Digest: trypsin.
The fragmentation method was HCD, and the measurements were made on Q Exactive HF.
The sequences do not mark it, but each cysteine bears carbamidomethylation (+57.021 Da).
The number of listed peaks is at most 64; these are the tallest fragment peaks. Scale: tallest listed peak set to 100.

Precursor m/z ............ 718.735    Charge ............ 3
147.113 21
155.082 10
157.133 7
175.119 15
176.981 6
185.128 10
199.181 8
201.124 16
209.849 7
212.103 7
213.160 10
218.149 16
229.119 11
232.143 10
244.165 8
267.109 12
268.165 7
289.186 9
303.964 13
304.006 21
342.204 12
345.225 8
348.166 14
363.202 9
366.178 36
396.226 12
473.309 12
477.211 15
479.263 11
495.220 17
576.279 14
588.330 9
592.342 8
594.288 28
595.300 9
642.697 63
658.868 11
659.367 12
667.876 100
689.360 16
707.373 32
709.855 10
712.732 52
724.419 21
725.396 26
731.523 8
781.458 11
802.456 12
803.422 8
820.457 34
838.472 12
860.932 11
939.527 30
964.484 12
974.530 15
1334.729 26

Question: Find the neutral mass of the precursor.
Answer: The expression (m/z − 1.00728) × 3 evaluates to 2153.183 Da.

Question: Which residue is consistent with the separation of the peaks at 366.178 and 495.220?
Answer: The gap equals 129.042 and corresponds to glutamate (E), which has a residue mass of 129.043.

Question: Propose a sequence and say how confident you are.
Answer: EVHEVLLPGLQTLHDALAAK
Estimated confidence: 0.99

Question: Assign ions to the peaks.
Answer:
mz,ion
147.113,y1
155.082,int(PG)
157.133,int(AL-CO)
185.128,int(AL)
201.124,a2
213.160,int(VL)
218.149,y2
229.119,b2
267.109,int(HE)
268.165,int(LPG)
289.186,y3
342.204,int(EVL)
348.166,b3-H2O
363.202,y7^2+
366.178,b3
396.226,int(PGLQ)
473.309,y5
477.211,b4-H2O
479.263,int(HEVL)
495.220,b4
576.279,b5-H2O
588.330,y6
594.288,b5
642.697,y18^3+
658.868,b12^2+
659.367,y13-NH3^2+
667.876,y13^2+
689.360,b6-H2O
707.373,b6
712.732,prec-H2O^3+
724.419,y14^2+
725.396,y7
820.457,b7
838.472,y8
939.527,y9
974.530,b9